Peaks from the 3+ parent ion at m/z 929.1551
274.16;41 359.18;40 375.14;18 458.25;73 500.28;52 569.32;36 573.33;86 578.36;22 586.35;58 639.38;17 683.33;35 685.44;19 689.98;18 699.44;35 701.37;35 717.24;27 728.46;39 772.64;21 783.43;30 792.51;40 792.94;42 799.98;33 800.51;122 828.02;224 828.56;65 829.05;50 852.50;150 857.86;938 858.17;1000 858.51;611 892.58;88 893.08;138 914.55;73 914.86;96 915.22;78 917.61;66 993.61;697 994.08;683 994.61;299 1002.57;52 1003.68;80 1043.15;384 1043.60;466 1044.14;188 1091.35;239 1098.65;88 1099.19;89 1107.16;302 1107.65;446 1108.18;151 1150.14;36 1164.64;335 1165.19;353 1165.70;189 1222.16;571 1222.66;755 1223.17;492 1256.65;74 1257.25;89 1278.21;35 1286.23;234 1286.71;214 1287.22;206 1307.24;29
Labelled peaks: 274.16: y2 +VR; 500.28: y4 +PE; 728.46: y13++; 792.51: y14++ +Q; 828.02: y15++ +A; 892.58: y16++ +E; 993.61: y18++ +MA; 1043.15: y19++ +V; 1107.16: y20++ +Q; 1164.64: y21++ +D; 1222.16: y22++ +D; 1286.23: y23++ +K; 858.17: y23+++; 458.25: b4; 573.33: b5 +D; 701.37: b6 +Q; 800.51: b7 +V; 1002.57: b9 +MA; 1256.65: b23++; 683.33: b6-H2O; 914.55: b8-NH3
What it could be:
1. TLKDDQVMAEAQTTVASVLQRPEVR (prob. 99%)
Formula: C117H201N35O41S | Monoisotopic mass: 2784.4440 Da | Explained intensity: 37% | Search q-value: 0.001 | Taxon: Acidithiobacillus caldus | Neutral mass: 2784.443 Da | Order taken from the database: T1-L2, M8-A9, T13-R21, P22-E23, V24-R25

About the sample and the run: This sample is of Acidithiobacillus caldus origin. Sample details: material: planktonic cells. Digest: trypsin. Acquisition instrument: LTQ Orbitrap Elite. Fragment masses are of low resolution, good to about 0.5 m/z.